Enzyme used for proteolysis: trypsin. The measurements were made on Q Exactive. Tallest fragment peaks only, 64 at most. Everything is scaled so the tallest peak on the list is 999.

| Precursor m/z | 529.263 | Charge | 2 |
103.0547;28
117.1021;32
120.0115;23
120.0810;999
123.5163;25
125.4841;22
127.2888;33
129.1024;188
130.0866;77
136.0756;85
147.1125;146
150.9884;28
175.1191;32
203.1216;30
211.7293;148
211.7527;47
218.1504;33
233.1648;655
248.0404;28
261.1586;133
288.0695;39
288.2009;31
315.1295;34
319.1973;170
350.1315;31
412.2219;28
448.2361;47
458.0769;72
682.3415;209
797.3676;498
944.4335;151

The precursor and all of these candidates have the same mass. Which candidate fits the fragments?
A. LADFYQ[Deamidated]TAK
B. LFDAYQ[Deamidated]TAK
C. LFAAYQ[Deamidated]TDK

The answer is B, LFDAYQ[Deamidated]TAK.

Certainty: almost certain, 99%
Ions assigned: {"F immonium": 120.0810, "y1-18": 129.1024, "y1-17": 130.0866, "Y immonium": 136.0756, "y1": 147.1125, "y2": 218.1504, "a2": 233.1648, "b2": 261.1586, "y3": 319.1973, "int DAY": 350.1315, "y4": 448.2361, "y6": 682.3415, "y7": 797.3676, "y8": 944.4335}